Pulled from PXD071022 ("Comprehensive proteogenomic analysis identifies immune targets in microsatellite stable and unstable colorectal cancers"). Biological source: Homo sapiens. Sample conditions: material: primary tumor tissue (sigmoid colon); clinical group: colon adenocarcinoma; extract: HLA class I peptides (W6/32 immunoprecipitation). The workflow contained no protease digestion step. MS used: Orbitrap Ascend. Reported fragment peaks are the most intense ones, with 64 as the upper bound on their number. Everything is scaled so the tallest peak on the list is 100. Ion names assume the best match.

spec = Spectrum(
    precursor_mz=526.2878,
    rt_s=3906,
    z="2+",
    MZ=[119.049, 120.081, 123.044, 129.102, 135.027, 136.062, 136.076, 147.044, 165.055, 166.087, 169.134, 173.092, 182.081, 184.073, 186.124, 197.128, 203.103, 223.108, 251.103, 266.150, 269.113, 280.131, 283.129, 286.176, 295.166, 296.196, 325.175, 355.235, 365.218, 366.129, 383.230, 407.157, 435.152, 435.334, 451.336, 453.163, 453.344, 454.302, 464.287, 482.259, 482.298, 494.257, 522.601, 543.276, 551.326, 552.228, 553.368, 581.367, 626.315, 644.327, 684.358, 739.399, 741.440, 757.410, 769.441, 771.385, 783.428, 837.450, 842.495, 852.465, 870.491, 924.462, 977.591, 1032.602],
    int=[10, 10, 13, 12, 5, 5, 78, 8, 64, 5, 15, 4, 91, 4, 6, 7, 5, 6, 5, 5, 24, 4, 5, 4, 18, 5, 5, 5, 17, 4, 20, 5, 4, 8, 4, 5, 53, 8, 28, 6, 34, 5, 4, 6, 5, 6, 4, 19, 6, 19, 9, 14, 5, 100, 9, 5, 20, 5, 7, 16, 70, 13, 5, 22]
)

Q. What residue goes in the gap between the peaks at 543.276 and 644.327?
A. A gap of 101.051 fits threonine (T), residue mass 101.048.

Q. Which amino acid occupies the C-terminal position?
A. Y (tyrosine).

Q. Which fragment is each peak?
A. 182.081 (y1), 295.166 (y2), 543.276 (b5), 644.327 (b6), 757.410 (b7), 870.491 (b8), 626.315 (b6-H2O), 739.399 (b7-H2O), 842.495 (a8), 136.076 (immonium Y)

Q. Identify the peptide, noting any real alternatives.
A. KEVGETLLY, 0.95
Probable co-eluting peptide: VPVSVVSDSY, 2+, precursor 526.27. Ions: 197.128 (b2), 269.113 (y2), 296.196 (b3), 383.230 (b4), 482.298 (b5), 581.367 (b6), 783.428 (b8)